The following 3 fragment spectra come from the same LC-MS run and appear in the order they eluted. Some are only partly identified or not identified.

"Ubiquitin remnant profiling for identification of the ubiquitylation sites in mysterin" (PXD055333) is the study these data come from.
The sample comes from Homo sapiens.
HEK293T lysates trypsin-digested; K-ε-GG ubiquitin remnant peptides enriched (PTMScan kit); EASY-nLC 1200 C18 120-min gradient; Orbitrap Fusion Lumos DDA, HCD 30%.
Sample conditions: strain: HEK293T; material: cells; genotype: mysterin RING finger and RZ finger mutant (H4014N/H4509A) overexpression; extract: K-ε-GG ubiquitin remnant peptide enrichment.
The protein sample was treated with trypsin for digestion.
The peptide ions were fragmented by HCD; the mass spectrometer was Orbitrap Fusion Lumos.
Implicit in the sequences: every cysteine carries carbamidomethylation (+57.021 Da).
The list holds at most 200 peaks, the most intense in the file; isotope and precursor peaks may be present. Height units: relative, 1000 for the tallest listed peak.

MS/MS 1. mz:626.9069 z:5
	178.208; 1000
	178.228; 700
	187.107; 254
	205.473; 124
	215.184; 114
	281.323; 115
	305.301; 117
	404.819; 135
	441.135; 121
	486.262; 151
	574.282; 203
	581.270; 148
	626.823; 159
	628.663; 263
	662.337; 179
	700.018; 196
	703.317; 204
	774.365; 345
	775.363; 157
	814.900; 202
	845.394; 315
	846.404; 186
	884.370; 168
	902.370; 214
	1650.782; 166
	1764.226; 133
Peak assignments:
574.282: y5+
703.317: y6+ +E
774.365: y7+ +A
845.394: y8+ +A
628.663: y17+++
700.018: y19+++ +DV
902.370: b8-H2O+
775.363: y7+ isotope
846.404: y8+ isotope
Top hit: ESKEEETSIDVAGKPNEVTK[GG]AAESPDQK (confidence 40%) / ESKEEETSIDVAGK[GG]PNEVTKAAESPDQK (confidence 15%) / ESK[GG]EEETSIDVAGKPNEVTKAAESPDQK (confidence 5%)
The peaks do not settle the modification site.

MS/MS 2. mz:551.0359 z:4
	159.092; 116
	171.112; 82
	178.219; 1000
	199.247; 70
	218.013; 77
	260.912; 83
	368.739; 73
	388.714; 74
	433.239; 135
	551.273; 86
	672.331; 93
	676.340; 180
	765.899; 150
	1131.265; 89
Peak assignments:
433.239: y4+
676.340: y6+ +GW
765.899: y15++
171.112: b2+ +GL
159.092: immonium W
Top hit: GLEEK[GG]PGGDKLSTVGWASQK (confidence 55%)

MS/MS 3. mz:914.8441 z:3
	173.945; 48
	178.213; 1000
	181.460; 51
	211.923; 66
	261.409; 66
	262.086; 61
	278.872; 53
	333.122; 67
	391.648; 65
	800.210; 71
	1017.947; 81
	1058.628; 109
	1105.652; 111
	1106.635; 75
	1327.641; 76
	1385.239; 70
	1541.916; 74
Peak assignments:
1058.628: y9+
1541.916: y14+
1105.652: y21++
262.086: b2+ +TC
333.122: b3+ +A
Top hit: TCATVTIGGINIAEALVSK[GG]GLATVIR (confidence 60%)